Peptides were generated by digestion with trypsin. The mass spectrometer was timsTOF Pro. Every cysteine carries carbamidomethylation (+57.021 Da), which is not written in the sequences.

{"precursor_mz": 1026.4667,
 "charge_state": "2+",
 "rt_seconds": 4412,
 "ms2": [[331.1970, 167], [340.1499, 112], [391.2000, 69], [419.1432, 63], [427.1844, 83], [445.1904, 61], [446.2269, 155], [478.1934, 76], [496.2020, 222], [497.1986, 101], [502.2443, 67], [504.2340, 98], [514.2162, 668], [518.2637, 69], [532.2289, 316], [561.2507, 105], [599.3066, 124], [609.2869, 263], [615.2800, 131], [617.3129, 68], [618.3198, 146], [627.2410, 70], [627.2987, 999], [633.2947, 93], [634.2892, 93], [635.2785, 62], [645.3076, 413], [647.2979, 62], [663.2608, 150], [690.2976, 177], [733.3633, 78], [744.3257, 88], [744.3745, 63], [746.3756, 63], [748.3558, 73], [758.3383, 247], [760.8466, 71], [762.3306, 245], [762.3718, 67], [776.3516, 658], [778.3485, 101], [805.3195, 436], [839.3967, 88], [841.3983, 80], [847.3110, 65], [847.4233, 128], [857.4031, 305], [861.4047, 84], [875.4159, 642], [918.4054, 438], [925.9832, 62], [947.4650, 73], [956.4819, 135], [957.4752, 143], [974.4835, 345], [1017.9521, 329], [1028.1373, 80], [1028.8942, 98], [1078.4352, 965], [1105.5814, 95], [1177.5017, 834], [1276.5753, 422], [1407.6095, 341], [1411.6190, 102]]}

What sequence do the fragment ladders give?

Since the precursor at m/z 1026.4667 has charge 2+, its neutral mass is 2050.919 Da.

Take water plus a proton (19.018) as the start and read the y series from the C-terminus:
y? 331.1970: +312.1792 = a gap of unknown composition
y? 446.2269: +115.0299 = D
y? 561.2507: +115.0238 = D
y? 690.2976: +129.0469 = E
y? 805.3195: +115.0219 = D
y? 918.4054: +113.0859 = L/I
y? 1078.4352: +160.0298 = C(+57.02)
y? 1177.5017: +99.0665 = V
y? 1276.5753: +99.0736 = V
y? 1407.6095: +131.0342 = M
Going from the last y ion to the whole peptide (MH+): 644.32 = a gap of unknown composition

b ladder as read from the N-terminus, with a proton (1.007) as the base:
b? 445.1904: +444.1831 = a gap of unknown composition
b? 532.2289: +87.0385 = S
b? 645.3076: +113.0787 = L/I
b? 776.3516: +131.0440 = M
b? 875.4159: +99.0643 = V
b? 974.4835: +99.0676 = V

These steps get as far as (444.1831 Da)SLMVVCLDEDD(312.1792 Da), leaving the gaps open. L = Leu or Ile.

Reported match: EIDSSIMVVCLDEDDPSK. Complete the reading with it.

EIDS weighs 444.186, for the gap of 444.1831.
PSK weighs 312.180, for the gap of 312.1792.
Total: 2050.907 Da calculated, 2050.919 Da from the precursor.

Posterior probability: 0.99
Fragment assignments:
* 331.1970 = y3
* 340.1499 = b3-18
* 427.1844 = b4-18
* 445.1904 = b4
* 446.2269 = y4
* 514.2162 = b5-18
* 532.2289 = b5
* 561.2507 = y5
* 617.3129 = a6
* 627.2987 = b6-18
* 645.3076 = b6
* 690.2976 = y6
* 748.3558 = a7
* 758.3383 = b7-18
* 760.8466 = y13^2
* 776.3516 = b7
* 805.3195 = y7
* 847.4233 = a8
* 857.4031 = b8-18
* 875.4159 = b8
* 918.4054 = y8
* 956.4819 = b9-18
* 974.4835 = b9
* 1017.9521 = precursor-17^2
* 1078.4352 = y9
* 1177.5017 = y10
* 1276.5753 = y11
* 1407.6095 = y12